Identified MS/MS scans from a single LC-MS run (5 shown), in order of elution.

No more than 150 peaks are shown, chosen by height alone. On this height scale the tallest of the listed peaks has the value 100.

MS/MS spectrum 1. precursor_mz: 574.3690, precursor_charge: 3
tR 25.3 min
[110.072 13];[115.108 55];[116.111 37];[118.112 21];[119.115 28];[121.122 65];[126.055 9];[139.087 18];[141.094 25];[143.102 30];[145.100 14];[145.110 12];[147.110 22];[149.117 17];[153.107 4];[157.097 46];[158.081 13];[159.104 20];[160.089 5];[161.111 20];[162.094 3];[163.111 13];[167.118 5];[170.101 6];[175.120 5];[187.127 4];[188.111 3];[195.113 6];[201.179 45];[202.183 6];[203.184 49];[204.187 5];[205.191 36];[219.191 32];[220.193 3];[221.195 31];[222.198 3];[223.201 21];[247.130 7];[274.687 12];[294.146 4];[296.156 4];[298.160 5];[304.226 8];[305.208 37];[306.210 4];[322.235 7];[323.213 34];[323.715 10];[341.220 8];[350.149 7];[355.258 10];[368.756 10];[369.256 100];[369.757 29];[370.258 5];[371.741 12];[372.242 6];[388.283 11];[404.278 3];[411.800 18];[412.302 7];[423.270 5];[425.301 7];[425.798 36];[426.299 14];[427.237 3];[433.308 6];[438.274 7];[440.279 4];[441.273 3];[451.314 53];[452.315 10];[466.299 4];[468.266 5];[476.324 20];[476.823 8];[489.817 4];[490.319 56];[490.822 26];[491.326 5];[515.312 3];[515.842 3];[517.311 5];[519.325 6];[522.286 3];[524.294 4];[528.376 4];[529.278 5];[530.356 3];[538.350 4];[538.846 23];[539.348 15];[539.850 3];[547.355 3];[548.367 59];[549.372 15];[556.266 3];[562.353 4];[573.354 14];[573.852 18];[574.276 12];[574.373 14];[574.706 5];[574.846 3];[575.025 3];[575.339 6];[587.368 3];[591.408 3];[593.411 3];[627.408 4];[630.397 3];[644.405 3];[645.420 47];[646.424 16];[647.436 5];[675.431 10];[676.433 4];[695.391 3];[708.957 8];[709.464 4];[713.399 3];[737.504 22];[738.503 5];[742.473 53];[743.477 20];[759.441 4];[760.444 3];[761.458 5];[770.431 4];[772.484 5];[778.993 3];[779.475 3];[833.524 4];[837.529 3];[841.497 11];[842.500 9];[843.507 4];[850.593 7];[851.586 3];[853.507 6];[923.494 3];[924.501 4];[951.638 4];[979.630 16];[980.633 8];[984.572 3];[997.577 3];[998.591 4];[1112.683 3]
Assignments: y1+ +K[iTRAQ8plex] = 451.31 | y2+ +P = 548.37 | y2++ = 274.69 | y3+ +P = 645.42 | y3++ = 323.21 | y4+ +P = 742.47 | y4++ = 371.74 | b1+ +[iTRAQ8plex]-K[iTRAQ8plex] = 737.50 | b1++ = 369.26 | b2+ +I = 850.59 | b2++ = 425.80 | b3+ +E = 979.63 | b3++ = 490.32 | b4++ +P = 538.85 | b5++ +P = 587.37 | y1-H2O+ = 433.31 | y2-H2O+ = 530.36 | y3-H2O+ = 627.41 | y5-H2O+ = 853.51 | a3+ = 951.64 | precursor+++ = 574.37 | reporter ion = 115.11 | reporter ion = 116.11 | reporter ion = 118.11 | reporter ion = 119.12 | reporter ion = 121.12 | y3++ isotope = 323.72 | b1++ isotope = 369.76 | b1++ 2nd isotope = 370.26 | y4++ isotope = 372.24 | b2++ isotope = 426.30 | y1+ isotope = 452.32 | b3++ isotope = 490.82 | b3++ 2nd isotope = 491.33 | b4++ isotope = 539.35 | b4++ 2nd isotope = 539.85 | y2+ isotope = 549.37 | precursor+++ isotope = 574.71 | y3+ isotope = 646.42 | b1+ isotope = 738.50 | y4+ isotope = 743.48 | b3+ isotope = 980.63
Possible peptides:
1) [iTRAQ8plex]-K[iTRAQ8plex]IEPPPK[iTRAQ8plex] (near certain)
Modifications: an iTRAQ 8-plex tag on the N-terminus, an iTRAQ 8-plex tag on K1 and an iTRAQ 8-plex tag on K7 | Molecular formula: C59[13C]21H137N18[15N]3O19 | Cleavages seen: 6 of 6 | Organism: Sus scrofa | Precursor neutral mass: 1720.085 Da

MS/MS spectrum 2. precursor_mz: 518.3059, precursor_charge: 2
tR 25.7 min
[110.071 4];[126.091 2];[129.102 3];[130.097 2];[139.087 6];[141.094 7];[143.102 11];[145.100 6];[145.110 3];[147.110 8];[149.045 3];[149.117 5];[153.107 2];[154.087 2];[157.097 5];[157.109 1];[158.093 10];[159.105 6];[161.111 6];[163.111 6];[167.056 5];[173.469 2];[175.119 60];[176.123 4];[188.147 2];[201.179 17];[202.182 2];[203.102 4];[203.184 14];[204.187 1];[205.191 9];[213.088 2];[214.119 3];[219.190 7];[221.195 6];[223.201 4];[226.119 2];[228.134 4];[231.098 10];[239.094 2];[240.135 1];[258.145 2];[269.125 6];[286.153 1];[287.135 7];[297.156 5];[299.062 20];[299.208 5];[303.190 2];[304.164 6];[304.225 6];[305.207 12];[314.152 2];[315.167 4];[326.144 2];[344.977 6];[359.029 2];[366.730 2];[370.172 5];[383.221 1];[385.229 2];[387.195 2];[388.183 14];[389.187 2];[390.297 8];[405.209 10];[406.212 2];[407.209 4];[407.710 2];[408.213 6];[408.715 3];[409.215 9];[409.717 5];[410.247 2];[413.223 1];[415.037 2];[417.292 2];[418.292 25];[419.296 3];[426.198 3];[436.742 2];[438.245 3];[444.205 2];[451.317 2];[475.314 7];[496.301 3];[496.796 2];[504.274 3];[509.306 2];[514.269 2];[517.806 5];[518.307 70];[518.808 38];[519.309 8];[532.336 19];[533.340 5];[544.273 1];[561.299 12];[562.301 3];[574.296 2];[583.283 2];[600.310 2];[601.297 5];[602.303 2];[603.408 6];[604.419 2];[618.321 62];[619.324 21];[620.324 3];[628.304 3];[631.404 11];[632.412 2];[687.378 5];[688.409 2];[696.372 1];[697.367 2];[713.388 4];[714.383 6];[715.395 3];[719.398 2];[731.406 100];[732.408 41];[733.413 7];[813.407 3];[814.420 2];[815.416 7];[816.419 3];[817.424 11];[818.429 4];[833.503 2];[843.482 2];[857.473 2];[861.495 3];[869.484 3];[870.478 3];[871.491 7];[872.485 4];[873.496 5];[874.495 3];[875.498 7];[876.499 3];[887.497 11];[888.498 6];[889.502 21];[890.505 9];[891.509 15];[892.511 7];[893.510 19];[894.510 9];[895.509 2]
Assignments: y1+ +R = 175.12 | y2+ +E = 304.16 | y3+ +T = 405.21 | y4+ +V = 504.27 | y5+ +G = 561.30 | y6+ +G = 618.32 | b1+ +[iTRAQ8plex]-I = 418.29 | b2+ +G = 475.31 | b3+ +G = 532.34 | b4+ +V = 631.40 | b6+ +TE = 861.50 | y1-H2O+ = 157.11 | y1-NH3+ = 158.09 | y2-H2O+ = 286.15 | y2-NH3+ = 287.14 | y3-H2O+ = 387.20 | y3-NH3+ = 388.18 | y5-NH3+ = 544.27 | y6-H2O+ = 600.31 | y6-NH3+ = 601.30 | b6-H2O+ = 843.48 | a1+ = 390.30 | a4+ = 603.41 | a6+ = 833.50 | precursor-H2O++ = 509.31 | precursor++ = 518.31 | GGV internal = 214.12 | GVT-H2O internal = 240.14 | GVT internal = 258.15 | GGVT internal = 315.17 | y1+ isotope = 176.12 | y3-NH3+ isotope = 389.19 | y3+ isotope = 406.21 | b1+ isotope = 419.30 | precursor++ isotope = 518.81 | precursor++ 2nd isotope = 519.31 | b3+ isotope = 533.34 | y5+ isotope = 562.30 | y6-NH3+ isotope = 602.30 | y6+ isotope = 619.32 | y6+ 2nd isotope = 620.32 | b4+ isotope = 632.41
Possible peptides:
1) [iTRAQ8plex]-IGGVTER (near certain)
Modifications: an iTRAQ 8-plex tag on the N-terminus | Molecular formula: C37[13C]7H78N13[15N]O14 | Cleavages seen: 6 of 6 | Precursor neutral mass: 1034.597 Da

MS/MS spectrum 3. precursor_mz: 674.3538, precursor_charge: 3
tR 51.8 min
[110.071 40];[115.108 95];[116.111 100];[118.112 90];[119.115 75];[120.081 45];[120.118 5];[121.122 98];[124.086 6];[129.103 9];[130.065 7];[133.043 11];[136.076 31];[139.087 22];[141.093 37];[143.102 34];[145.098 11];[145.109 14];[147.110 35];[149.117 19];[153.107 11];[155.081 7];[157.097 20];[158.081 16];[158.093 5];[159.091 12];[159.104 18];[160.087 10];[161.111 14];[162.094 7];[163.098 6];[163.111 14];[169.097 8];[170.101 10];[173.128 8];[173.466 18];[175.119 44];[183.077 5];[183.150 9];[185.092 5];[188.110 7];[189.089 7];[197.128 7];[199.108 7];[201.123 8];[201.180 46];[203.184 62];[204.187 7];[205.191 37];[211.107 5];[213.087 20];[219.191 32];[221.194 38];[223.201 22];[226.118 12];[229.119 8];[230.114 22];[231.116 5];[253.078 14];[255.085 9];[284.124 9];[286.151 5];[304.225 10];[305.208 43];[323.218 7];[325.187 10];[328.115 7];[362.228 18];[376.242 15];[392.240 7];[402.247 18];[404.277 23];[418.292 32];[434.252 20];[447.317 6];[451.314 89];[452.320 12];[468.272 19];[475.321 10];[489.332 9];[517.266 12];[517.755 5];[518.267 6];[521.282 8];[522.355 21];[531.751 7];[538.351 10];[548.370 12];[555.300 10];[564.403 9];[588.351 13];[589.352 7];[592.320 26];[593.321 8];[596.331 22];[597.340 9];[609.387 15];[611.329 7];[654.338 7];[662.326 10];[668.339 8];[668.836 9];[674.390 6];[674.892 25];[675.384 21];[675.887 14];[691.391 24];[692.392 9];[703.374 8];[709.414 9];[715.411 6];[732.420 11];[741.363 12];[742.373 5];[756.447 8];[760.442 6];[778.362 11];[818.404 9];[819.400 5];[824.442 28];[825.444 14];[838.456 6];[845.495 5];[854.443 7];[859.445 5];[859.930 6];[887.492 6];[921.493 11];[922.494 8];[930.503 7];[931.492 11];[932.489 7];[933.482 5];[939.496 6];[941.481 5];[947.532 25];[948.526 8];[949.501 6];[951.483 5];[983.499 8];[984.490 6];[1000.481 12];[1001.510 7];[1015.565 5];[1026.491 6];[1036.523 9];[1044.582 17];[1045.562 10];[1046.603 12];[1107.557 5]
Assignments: y1+ +R = 175.12 | y3+ +NI = 402.25 | y4+ +D = 517.27 | y5+ +H = 654.34 | y6+ +S = 741.36 | y7+ +L = 854.44 | y8+ +E = 983.50 | b1+ +[iTRAQ8plex]-E = 434.25 | b2+ +S = 521.28 | b3+ +A = 592.32 | b4+ +V = 691.39 | b5+ +F = 838.46 | b6+ +T = 939.50 | y1-NH3+ = 158.09 | b6-H2O+ = 921.49 | immonium H = 110.07 | reporter ion = 115.11 | reporter ion = 116.11 | reporter ion = 118.11 | reporter ion = 119.12 | reporter ion = 120.12 | reporter ion = 121.12 | y4+ isotope = 518.27 | b3+ isotope = 593.32 | b4+ isotope = 692.39 | b6-H2O+ isotope = 922.49
Possible peptides:
1) [iTRAQ8plex]-ESAVFTVELSHDNIR (very likely)
Modifications: an iTRAQ 8-plex tag on the N-terminus | Molecular formula: C81[13C]7H141N24[15N]O29 | Cleavages seen: 13 of 14 | Precursor neutral mass: 2020.040 Da

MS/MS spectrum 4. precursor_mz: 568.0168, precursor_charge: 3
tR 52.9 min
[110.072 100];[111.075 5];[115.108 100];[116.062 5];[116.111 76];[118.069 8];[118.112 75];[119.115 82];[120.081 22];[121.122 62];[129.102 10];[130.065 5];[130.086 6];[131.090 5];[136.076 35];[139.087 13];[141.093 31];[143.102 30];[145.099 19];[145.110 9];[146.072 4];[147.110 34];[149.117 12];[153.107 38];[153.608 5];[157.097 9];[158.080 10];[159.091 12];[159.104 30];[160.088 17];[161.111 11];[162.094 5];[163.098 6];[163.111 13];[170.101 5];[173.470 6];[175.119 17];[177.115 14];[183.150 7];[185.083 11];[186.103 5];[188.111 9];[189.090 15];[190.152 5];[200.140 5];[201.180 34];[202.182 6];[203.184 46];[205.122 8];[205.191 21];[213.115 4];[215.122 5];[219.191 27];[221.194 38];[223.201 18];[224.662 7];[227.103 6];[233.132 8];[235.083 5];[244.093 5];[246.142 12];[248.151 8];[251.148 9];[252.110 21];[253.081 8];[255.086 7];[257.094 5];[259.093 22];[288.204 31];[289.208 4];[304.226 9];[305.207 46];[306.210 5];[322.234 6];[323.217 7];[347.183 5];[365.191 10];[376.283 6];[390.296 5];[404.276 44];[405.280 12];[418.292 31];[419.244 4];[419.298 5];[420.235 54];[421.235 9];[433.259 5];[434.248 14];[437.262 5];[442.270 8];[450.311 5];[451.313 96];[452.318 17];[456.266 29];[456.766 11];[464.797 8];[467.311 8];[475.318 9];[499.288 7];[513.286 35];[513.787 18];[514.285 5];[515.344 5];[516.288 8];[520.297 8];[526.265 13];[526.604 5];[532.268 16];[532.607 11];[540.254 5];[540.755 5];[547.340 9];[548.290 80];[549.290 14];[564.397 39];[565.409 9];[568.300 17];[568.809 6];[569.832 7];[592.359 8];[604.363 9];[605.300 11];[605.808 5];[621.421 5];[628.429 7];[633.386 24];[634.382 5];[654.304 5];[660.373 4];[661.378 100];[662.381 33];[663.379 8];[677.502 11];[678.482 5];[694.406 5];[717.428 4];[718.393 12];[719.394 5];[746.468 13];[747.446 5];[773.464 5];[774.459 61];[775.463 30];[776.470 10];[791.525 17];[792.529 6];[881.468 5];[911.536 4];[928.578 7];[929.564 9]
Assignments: y1+ +K[iTRAQ8plex] = 451.31 | y2+ +L = 564.40 | y4+ +NL = 791.53 | y5+ +H = 928.58 | y5++ = 464.80 | b1+ +[iTRAQ8plex]-D = 420.24 | b2+ +Q = 548.29 | b3+ +L = 661.38 | b4+ +I = 774.46 | b5++ +H = 456.27 | b6++ +N = 513.29 | b7++ +L = 569.83 | y5-NH3+ = 911.54 | a2+ = 520.30 | a3+ = 633.39 | a4+ = 746.47 | IHN internal = 365.19 | immonium H = 110.07 | reporter ion = 115.11 | reporter ion = 116.11 | reporter ion = 118.11 | reporter ion = 119.12 | reporter ion = 121.12 | immonium H isotope = 111.08 | b1+ isotope = 421.24 | y1+ isotope = 452.32 | b5++ isotope = 456.77 | b6++ isotope = 513.79 | b6++ 2nd isotope = 514.29 | b2+ isotope = 549.29 | b3+ isotope = 662.38 | b3+ 2nd isotope = 663.38 | b4+ isotope = 775.46 | b4+ 2nd isotope = 776.47 | y4+ isotope = 792.53
Possible peptides:
1) [iTRAQ8plex]-DQLIHNLLK[iTRAQ8plex] (near certain)
Modifications: an iTRAQ 8-plex tag on the N-terminus and an iTRAQ 8-plex tag on K9 | Molecular formula: C63[13C]14H132N20[15N]2O20 | Cleavages seen: 8 of 8 | Precursor neutral mass: 1701.029 Da

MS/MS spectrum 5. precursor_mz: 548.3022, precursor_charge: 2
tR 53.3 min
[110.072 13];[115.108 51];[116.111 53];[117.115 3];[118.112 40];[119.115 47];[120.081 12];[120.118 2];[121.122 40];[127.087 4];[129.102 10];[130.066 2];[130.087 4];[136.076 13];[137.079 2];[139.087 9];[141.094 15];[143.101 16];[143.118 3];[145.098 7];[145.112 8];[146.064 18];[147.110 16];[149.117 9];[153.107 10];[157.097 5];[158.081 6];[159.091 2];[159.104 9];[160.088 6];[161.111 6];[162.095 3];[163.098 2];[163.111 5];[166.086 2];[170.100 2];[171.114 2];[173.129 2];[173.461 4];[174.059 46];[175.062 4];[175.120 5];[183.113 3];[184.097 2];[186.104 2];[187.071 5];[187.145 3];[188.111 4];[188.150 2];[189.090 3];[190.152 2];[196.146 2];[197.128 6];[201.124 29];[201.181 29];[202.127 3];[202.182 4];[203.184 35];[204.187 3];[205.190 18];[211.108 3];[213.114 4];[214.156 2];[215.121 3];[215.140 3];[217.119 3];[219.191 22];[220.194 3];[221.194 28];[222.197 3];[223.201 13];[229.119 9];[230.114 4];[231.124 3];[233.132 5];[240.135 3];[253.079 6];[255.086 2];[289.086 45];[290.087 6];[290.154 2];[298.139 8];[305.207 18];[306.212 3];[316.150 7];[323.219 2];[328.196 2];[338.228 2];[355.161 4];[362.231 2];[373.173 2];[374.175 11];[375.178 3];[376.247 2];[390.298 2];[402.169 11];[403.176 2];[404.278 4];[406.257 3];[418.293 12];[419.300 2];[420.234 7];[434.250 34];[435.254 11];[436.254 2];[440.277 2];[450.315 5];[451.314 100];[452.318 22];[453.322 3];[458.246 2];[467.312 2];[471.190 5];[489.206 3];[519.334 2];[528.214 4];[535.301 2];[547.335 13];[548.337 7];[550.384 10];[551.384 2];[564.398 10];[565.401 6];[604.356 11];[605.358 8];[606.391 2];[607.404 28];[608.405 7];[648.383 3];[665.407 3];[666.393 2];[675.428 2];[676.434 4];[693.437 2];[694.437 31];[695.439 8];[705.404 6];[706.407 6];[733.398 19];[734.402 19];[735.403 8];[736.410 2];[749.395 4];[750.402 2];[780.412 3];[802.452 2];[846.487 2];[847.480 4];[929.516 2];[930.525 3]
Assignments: y1+ +K[iTRAQ8plex] = 451.31 | y2+ +V = 550.38 | y3+ +G = 607.40 | y4+ +S = 694.44 | b1+ +[Acetyl]-M = 174.06 | b2+ +D = 289.09 | b3+ +L = 402.17 | b4+ +S = 489.21 | y4-H2O+ = 676.43 | b4-H2O+ = 471.19 | b5-H2O+ = 528.21 | a1+ = 146.06 | a3+ = 374.18 | DLS-H2O internal = 298.14 | DLS internal = 316.15 | DLSG internal = 373.17 | reporter ion = 115.11 | reporter ion = 116.11 | reporter ion = 117.12 | reporter ion = 118.11 | reporter ion = 119.12 | reporter ion = 120.12 | reporter ion = 121.12 | b1+ isotope = 175.06 | b2+ isotope = 290.09 | a3+ isotope = 375.18 | y1+ isotope = 452.32 | y1+ 2nd isotope = 453.32 | y2+ isotope = 551.38 | y3+ isotope = 608.41 | y4+ isotope = 695.44
Possible peptides:
1) [Acetyl]-MDLSGVK[iTRAQ8plex] (near certain)
Modifications: acetylation on the N-terminus and an iTRAQ 8-plex tag on K7 | Molecular formula: C40[13C]7H82N11[15N]O15S | Cleavages seen: 6 of 6 | Precursor neutral mass: 1094.590 Da

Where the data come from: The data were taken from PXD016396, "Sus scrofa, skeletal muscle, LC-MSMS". The sample derives from Sus scrofa domesticus. Muscle lysed in SDS/urea buffer with PMSF, reduced with TCEP, alkylated with iodoacetamide, trypsin digested, iTRAQ 8-plex labelled, pooled and fractionated; nano-LC-MS/MS on an Orbitrap instrument. Recorded for this sample: run type: fraction series; strain: Duroc x Landrace x Large White crossbred; material: longissimus dorsi skeletal muscle; multiplexed diets: control (1.31% lysine), lysine deficiency (0.83% lysine), lysine rescue, pooled reference; fraction: 12. The protein sample was treated with trypsin for digestion. Fragmentation by HCD; spectra measured on Orbitrap Fusion.